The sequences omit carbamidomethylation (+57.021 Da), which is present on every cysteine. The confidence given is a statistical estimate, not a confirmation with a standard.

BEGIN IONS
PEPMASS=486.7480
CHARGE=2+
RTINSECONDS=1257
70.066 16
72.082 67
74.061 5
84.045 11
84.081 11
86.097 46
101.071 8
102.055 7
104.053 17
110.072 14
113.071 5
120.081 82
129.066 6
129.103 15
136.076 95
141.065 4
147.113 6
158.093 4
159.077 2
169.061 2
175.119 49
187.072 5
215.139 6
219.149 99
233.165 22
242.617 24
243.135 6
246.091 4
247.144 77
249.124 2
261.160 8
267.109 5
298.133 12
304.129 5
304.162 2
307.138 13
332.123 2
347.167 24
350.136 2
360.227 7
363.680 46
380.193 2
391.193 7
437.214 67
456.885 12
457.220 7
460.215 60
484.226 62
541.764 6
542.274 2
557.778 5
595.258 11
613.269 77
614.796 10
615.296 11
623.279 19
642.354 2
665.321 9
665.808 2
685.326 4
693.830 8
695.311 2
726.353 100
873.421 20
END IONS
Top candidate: VFIEHGDR (firm)
Modified residues: none; Calculated mass: 971.4825 Da; Mass error: -1.1 ppm; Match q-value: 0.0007
Matched peaks: {"y6": 726.353, "a2": 219.149, "immonium F": 120.081, "b2": 247.144, "y5": 613.269, "immonium V": 72.082, "y7++": 437.214, "y4": 484.226, "y1": 175.119, "immonium L/I": 86.097, "y6++": 363.680, "y3": 347.167, "y4++": 242.617, "int FI-CO": 233.165, "y7": 873.421, "immonium H": 110.072, "y5++": 307.138, "y5-H2O++": 298.133, "y5-H2O": 595.258, "immonium E-H2O": 84.045, "int FI": 261.160, "immonium E": 102.055, "b3": 360.227, "int IE-CO": 215.139, "int IE": 243.135, "int EH": 267.109, "y1-NH3": 158.093, "int IEH": 380.193}

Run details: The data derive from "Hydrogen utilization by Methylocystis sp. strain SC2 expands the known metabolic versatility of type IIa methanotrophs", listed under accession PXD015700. Sample source (organism): Methylocystis hydrogenophila. The protease used was trypsin. Mass spectrometer used: Q Exactive.